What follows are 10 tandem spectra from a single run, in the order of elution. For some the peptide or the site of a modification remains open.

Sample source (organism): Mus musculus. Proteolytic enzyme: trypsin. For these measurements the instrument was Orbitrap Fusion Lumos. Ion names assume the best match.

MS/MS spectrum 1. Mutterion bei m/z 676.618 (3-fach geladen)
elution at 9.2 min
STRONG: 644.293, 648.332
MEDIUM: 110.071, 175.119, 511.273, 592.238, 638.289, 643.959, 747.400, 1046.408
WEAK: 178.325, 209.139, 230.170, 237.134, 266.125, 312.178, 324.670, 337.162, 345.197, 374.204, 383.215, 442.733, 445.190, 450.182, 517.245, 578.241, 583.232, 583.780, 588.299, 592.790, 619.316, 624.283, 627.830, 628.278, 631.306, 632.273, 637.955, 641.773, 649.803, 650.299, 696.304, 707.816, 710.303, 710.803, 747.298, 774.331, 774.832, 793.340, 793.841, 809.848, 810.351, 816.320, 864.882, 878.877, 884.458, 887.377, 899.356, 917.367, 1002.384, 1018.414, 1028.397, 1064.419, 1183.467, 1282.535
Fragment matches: 110.07: immonium H | 175.12: y1 | 209.14: int HV-CO | 230.17: tag ion | 237.13: int HV | 266.13: int HQ | 312.18: y2 | 324.67: y5++ | 337.16: int HQA | 345.20: b1 | 374.20: y6++ | 383.22: y3 | 442.73: y7++ | 511.27: y4 | 517.25: b3 | 592.24: b9-H3PO4++ | 631.31: y5-NH3 | 632.27: b4 | 641.77: b10-H3PO4++ | 643.96: precursor-H3PO4+++ | 648.33: y5 | 649.80: y11-H3PO4++ | 710.30: b11-H3PO4++ | 710.80: b11-H3PO4++ iso1 | 747.30: b5 | 747.40: y6 | 774.33: b12-H3PO4++ | 793.34: y14-H3PO4++ | 793.84: y14-H3PO4++ iso1 | 809.85: b13-H3PO4++ | 810.35: b13-H3PO4++ iso1 | 816.32: b6-H3PO4 | 884.46: y7 | 917.37: b7-H3PO4 | 1046.41: b8-H3PO4 | 1183.47: b9-H3PO4 | 1282.54: b10-H3PO4
Proposed sequence: [+229.1629]-DGDDDS[+79.9663]TEHVHQAHR
Confidence: 0.85
Other candidates: [+229.1629]-DGDDDST[+79.9663]EHVHQAHR 0.10
The doubt is over which residue is modified.
PTMs: a TMT 6/10/11-plex tag on the N-terminus and phosphorylation on S6
Calculated mass: 2026.8333 Da
Share of listed intensity explained: 64%

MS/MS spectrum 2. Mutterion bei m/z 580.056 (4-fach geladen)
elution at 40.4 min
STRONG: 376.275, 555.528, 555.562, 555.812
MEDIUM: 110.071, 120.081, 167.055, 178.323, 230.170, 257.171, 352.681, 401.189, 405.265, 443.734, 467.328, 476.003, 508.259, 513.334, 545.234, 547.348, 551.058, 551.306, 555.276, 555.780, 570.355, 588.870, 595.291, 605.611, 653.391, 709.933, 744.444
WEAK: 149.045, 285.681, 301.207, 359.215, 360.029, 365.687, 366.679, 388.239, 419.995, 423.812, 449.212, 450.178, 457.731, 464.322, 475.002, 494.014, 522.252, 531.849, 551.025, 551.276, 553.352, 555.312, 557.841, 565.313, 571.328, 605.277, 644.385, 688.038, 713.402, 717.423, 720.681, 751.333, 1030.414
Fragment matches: 110.07: immonium H | 230.17: tag ion | 376.28: y1 | 423.81: y3++ | 450.18: b5++ | 467.33: y4++ | 531.85: y5++ | 555.56: precursor-H3PO4++++ | 555.81: precursor-H3PO4++++ iso1 | 588.87: y6++ | 644.39: y7-H2O++ | 653.39: y7++ | 709.93: y8++ | 744.44: y9-H2O++
Proposed sequence: [+229.1629]-Y[+79.9663]N[+0.9840]SHSLENESIK[+229.1629]K[+229.1629]
Confidence: 0.70
Other candidates: other 0.30

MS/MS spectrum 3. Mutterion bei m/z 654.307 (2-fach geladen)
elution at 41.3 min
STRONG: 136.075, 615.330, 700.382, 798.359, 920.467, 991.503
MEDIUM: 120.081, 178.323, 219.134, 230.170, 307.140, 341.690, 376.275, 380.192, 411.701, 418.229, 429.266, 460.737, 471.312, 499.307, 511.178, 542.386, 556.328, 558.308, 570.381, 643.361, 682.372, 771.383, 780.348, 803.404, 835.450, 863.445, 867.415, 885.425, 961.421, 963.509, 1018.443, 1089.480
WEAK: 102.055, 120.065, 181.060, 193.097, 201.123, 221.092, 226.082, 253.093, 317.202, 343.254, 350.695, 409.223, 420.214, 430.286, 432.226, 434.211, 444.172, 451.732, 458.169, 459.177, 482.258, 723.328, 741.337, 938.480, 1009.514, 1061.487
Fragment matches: 102.06: y1-H2O | 120.07: y1 | 136.08: immonium Y | 193.10: int GY-CO | 201.12: y2-H2O | 219.13: y2 | 221.09: int GY | 230.17: tag ion | 317.20: b1 | 430.29: b2 | 499.31: b3-H3PO4 | 556.33: b4-H3PO4 | 643.36: b5-H3PO4 | 700.38: b6-H3PO4 | 723.33: b5-H2O | 741.34: b5 | 780.35: b6-H2O | 798.36: b6 | 863.45: b7-H3PO4 | 920.47: b8-H3PO4 | 961.42: b7 | 991.50: b9-H3PO4 | 1018.44: b8 | 1061.49: a9 | 1089.48: b9
Proposed sequence: [+229.1629]-SLS[+79.9663]GSGYGAVT
Confidence: 0.98
PTMs: a TMT 6/10/11-plex tag on the N-terminus and phosphorylation on S3
Calculated mass: 1306.6009 Da
Share of listed intensity explained: 49%

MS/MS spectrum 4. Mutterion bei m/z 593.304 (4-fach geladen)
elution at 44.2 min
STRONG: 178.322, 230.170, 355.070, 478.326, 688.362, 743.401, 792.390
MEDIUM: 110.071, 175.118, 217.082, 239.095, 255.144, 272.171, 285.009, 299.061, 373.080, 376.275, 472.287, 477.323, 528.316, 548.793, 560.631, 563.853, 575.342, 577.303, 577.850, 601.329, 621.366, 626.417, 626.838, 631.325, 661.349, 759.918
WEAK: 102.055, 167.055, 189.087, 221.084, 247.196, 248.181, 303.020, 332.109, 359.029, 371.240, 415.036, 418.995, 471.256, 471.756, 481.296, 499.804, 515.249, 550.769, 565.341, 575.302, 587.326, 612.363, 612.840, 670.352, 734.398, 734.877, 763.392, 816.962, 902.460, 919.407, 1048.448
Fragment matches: 102.06: immonium E | 175.12: y1 | 230.17: tag ion | 255.14: y2-NH3 | 272.17: y2 | 332.11: int SQ[+0.9840]D | 371.24: y3 | 472.29: y4 | 499.80: b5-H3PO4++ | 528.32: b6-H3PO4++ | 548.79: b5++ | 550.77: y10-H2O++ | 577.30: b6++ | 577.85: b7-H3PO4++ | 601.33: y5 | 621.37: b8-H3PO4++ | 626.84: b7++ | 661.35: b8-H2O++ | 670.35: b8++ | 688.36: y6 | 734.88: b9++ | 743.40: b10-H3PO4++ | 792.39: b10++ | 902.46: y8
Proposed sequence: [+229.1629]-K[+229.1629]VS[+79.9663]QDGVSQ[+0.9840]DVSETVPR
Confidence: 0.90
PTMs: a TMT 6/10/11-plex tag on the N-terminus, a TMT 6/10/11-plex tag on K1, phosphorylation on S3 and deamidation on Q9
Calculated mass: 2369.1881 Da
Share of listed intensity explained: 43%

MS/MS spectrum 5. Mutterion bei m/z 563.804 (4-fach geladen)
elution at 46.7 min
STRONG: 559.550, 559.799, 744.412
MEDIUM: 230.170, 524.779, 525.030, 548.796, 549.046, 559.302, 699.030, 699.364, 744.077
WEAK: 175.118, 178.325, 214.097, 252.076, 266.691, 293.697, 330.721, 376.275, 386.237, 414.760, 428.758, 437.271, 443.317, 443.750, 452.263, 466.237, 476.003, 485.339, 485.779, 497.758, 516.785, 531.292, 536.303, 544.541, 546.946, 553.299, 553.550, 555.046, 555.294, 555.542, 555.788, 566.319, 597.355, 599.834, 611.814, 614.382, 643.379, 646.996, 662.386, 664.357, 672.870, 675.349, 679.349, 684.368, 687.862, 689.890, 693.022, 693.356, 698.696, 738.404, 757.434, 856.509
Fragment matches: 175.12: y1 | 230.17: tag ion | 266.69: y2++ | 330.72: y3++ | 386.24: y4-H2O++ | 428.76: b5++ | 443.75: y5-NH3++ | 452.26: y5++ | 466.24: y9+++ | 485.34: b2 | 485.78: b6++ | 546.95: y11+++ | 559.30: precursor-H2O++++ | 559.55: precursor-NH3++++ | 559.80: precursor-NH3++++ iso1 | 597.36: b3-NH3 | 599.83: b8++ | 614.38: b3 | 675.35: b9++ | 856.51: b5
Proposed sequence: [+229.1629]-VRELENEVENEQK[+229.1629]R + a sodium ion in place of a proton (+21.982 Da) (site open)
Confidence: 0.90

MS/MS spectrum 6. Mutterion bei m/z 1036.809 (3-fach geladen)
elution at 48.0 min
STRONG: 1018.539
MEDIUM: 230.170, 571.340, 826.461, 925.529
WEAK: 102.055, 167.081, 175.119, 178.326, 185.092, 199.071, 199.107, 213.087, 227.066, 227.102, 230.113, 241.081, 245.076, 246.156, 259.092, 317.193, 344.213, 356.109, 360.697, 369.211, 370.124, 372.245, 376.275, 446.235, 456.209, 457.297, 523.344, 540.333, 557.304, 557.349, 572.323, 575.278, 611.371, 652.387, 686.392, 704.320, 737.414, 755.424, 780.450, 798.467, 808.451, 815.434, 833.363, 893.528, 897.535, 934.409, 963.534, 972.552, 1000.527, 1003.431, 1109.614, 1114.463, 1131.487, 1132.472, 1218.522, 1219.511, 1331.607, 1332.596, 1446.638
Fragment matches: 102.06: immonium E | 175.12: y1 | 230.17: tag ion | 246.16: y2 | 317.19: y3 | 344.21: b1 | 446.24: y4 | 456.21: int PETQ | 457.30: b2 | 571.34: b3 | 575.28: y5 | 704.32: y6 | 737.41: b5-H2O | 755.42: b5 | 798.47: a6 | 808.45: b6-H2O | 826.46: b6 | 833.36: y7 | 897.54: a7 | 925.53: b7 | 934.41: y8 | 1003.43: y9-H2O | 1109.61: b9 | 1131.49: y10-H2O | 1132.47: y10-NH3 | 1218.52: y11-H3PO4 | 1331.61: y12-H3PO4 | 1446.64: y13-H3PO4
Proposed sequence: [+229.1629]-NLNPSAVPSPETQN[+0.9840]LS[+79.9663]QSTEEEEAAR
Confidence: 0.80
Other candidates: other 0.20

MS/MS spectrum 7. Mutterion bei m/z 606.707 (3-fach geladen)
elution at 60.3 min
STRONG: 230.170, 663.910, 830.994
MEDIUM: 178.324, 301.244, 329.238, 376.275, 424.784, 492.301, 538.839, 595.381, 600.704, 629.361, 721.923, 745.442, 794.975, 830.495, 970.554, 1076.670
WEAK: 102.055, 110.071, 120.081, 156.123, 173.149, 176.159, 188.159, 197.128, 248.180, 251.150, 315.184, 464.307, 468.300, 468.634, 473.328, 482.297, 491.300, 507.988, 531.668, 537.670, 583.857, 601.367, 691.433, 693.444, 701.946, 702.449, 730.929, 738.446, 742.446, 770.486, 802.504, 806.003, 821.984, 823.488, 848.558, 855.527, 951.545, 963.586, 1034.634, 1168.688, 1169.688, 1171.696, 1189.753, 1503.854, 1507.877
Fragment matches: no assignments
Proposed sequence: no reliable match

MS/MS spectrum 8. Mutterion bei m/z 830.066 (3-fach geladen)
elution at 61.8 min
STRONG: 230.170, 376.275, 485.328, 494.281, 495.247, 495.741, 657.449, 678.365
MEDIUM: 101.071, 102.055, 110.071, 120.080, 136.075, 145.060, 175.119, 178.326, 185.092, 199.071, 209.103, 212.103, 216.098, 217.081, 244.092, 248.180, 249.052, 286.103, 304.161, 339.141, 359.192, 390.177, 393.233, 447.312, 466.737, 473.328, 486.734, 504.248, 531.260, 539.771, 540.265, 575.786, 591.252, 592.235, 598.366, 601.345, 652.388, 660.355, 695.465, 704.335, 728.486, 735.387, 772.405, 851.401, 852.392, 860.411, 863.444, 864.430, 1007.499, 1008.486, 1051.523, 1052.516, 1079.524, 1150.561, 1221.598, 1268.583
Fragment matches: 102.06: immonium E | 110.07: immonium H | 120.08: immonium F | 136.08: immonium Y | 216.10: int SGA | 230.17: tag ion | 339.14: int SNH | 390.18: y3 | 393.23: b1 | 494.28: b2 | 591.25: y5 | 660.36: b4-H2O | 678.37: b4 | 704.34: y6 | 735.39: b5 | 851.40: y7 | 864.43: b6 | 1008.49: b8 | 1051.52: y9 | 1079.52: b9 | 1150.56: b10 | 1221.60: b11
Proposed sequence: [+229.1629]-YTPSGQ[+0.9840]SGAAASESLFISNHAY
Confidence: 0.95
PTMs: a TMT 6/10/11-plex tag on the N-terminus and deamidation on Q6
Calculated mass: 2487.1757 Da
Share of listed intensity explained: 42%

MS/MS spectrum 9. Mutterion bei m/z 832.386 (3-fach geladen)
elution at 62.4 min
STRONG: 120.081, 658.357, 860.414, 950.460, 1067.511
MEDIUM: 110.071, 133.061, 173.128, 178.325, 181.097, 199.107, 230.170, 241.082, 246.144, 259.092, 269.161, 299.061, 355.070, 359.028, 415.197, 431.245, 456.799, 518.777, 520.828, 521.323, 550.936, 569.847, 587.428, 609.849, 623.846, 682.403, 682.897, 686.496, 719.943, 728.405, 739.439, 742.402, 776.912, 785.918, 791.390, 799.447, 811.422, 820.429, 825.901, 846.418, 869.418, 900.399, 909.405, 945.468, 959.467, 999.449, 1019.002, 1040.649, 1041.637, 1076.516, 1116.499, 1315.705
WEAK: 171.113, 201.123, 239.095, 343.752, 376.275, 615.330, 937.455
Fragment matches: 110.07: immonium H | 120.08: immonium F | 133.06: y1 | 230.17: tag ion | 246.14: y2 | 431.25: b2 | 518.78: b7++ | 615.33: b4 | 623.85: b9++ | 658.36: b10-H3PO4++ | 742.40: b12-H3PO4++ | 785.92: b13-H3PO4++ | 791.39: b12++ | 825.90: b13-H2O++ | 860.41: b14-H3PO4++ | 900.40: b14-H2O++ | 909.41: b14++ | 959.47: b16-H3PO4++ | 999.45: b16-H2O++ | 1076.52: b18-H3PO4++ | 1116.50: b18-H2O++ | 1315.71: b10-H3PO4
Proposed sequence: [+229.1629]-SNPSHQRPLS[+79.9663]PASC[+45.9877]PTFSLN
Confidence: 0.99
PTMs: a TMT 6/10/11-plex tag on the N-terminus, phosphorylation on S10 and methylthio (MMTS) blocking on C14
Calculated mass: 2494.1337 Da
Share of listed intensity explained: 42%

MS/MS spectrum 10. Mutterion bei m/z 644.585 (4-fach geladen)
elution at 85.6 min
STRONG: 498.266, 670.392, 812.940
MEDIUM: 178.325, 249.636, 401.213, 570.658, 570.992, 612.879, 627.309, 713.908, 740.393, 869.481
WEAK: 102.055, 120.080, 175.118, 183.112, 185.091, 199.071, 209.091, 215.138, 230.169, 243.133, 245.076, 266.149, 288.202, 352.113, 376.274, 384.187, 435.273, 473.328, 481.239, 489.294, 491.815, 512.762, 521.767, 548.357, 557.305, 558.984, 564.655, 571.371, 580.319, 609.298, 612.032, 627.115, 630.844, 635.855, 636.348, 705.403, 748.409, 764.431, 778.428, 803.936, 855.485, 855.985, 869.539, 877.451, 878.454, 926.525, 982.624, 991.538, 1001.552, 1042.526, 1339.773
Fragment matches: 102.06: immonium E | 175.12: y1 | 215.14: int EI-CO | 230.17: tag ion | 243.13: int EI | 245.08: int EN[+0.9840] | 249.64: y4++ | 384.19: y3-NH3 | 401.21: y3 | 435.27: b5++ | 481.24: y4-NH3 | 491.82: b6++ | 498.27: y4 | 548.36: b7++ | 609.30: y5-H2O | 612.88: b8++ | 627.31: y5 | 670.39: b9++ | 740.39: y6 | 812.94: b12-H3PO4++ | 869.48: b13-H3PO4++ | 869.54: b5 | 982.62: b6 | 1339.77: b9
Proposed sequence: [+229.1629]-RLLQEILEN[+0.9840]S[+79.9663]ESLLEPPER
Confidence: 0.90
PTMs: a TMT 6/10/11-plex tag on the N-terminus, deamidation on N9 and phosphorylation on S10
Calculated mass: 2574.3145 Da
Share of listed intensity explained: 59%